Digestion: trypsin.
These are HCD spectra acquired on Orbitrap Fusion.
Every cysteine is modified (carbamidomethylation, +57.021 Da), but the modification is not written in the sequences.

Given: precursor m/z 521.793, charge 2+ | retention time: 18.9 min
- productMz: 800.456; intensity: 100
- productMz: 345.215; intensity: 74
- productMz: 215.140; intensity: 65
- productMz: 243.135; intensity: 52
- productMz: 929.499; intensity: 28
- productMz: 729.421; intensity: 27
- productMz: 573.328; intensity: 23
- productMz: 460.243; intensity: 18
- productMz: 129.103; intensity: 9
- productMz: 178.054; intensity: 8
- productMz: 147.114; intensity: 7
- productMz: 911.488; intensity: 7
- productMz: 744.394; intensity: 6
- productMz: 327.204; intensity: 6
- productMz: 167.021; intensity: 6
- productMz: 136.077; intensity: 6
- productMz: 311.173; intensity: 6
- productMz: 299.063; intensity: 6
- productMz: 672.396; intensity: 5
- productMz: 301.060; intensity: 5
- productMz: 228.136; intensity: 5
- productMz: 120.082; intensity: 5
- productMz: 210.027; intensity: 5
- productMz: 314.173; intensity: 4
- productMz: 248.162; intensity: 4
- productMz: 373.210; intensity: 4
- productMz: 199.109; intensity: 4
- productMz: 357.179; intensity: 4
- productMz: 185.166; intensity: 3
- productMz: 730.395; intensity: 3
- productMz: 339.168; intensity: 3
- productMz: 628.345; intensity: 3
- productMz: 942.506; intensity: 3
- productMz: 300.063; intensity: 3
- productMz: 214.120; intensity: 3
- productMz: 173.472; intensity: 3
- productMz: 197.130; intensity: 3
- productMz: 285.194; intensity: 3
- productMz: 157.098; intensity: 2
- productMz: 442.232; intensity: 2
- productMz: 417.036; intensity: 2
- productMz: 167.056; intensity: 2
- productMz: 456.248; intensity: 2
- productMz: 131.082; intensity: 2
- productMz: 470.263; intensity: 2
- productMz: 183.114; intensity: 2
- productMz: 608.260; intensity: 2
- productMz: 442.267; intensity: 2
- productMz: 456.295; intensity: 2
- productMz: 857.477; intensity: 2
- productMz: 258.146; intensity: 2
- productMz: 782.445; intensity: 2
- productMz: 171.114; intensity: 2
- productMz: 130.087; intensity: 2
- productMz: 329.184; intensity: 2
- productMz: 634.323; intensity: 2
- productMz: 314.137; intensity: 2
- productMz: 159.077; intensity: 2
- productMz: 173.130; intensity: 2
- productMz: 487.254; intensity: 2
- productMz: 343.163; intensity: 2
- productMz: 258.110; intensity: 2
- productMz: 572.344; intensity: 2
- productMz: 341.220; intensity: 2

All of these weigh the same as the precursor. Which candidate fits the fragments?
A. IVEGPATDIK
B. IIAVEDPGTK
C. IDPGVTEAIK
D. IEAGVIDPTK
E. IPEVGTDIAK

The answer is D, IEAGVIDPTK.

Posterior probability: 99%
Peak labels:
800.456	y8
345.215	y3
215.140	a2
243.135	b2
929.499	y9
729.421	y7
573.328	y5
460.243	y4
129.103	y1-H2O
147.114	y1
911.488	y9-H2O
327.204	y3-H2O
672.396	y6
228.136	internal AGV
314.173	b3
248.162	y2
199.109	internal PT
357.179	internal EAGV
157.098	internal GV
442.232	y4-H2O
456.248	y9-H2O²⁺
470.263	b5
442.267	a5
782.445	y8-H2O
171.114	internal PT-CO
130.087	y1-NH3
314.137	internal DPT
258.110	internal EAG
341.220	internal AGVI